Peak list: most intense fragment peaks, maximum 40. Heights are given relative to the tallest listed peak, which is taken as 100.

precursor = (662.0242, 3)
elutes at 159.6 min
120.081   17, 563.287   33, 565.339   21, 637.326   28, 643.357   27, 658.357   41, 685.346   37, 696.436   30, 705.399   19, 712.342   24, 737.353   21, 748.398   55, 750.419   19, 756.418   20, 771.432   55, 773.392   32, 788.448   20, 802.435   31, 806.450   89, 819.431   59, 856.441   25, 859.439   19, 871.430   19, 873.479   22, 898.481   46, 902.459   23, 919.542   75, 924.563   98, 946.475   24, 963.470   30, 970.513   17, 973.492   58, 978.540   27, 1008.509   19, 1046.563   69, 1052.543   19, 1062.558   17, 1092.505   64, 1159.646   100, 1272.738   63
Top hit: STSEGIHLINLAK[Carbamidomethyl]TWEK (probable, 90%)
Elemental formula: C88H142N24O28 | Precursor error: +4.1 ppm | Explained intensity: 31% | Bond coverage: 9 of 16 | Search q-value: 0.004 | Measured neutral mass: 1983.051 Da | Residues whose order the peaks leave open: S1-T2, S3-I6, T14-K17
Labelled peaks: y4 (563.29) | y11^2 (705.40) | y5 (748.40) | y6 (819.43) | y15^2 (898.48) | y8 (1046.56) | b10 (1052.54) | y9 (1159.65) | y10 (1272.74)

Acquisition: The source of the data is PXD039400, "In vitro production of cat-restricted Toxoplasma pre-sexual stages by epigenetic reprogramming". The study's record names Homo sapiens and Toxoplasma gondii RH. Experimental condition: strain: RH AP2XII-1 mAID / AP2XI-2 mAID; material: infected human foreskin fibroblast cells; genotype: AP2XII-1 and AP2XI-2 conditional double knockdown (auxin-inducible degron); treatment: indole-3-acetic acid (AP2 depletion); time: 48 h; medium: DMEM with 10% fetal bovine serum. Proteins were cut into peptides with trypsin. MS used: Q Exactive HF.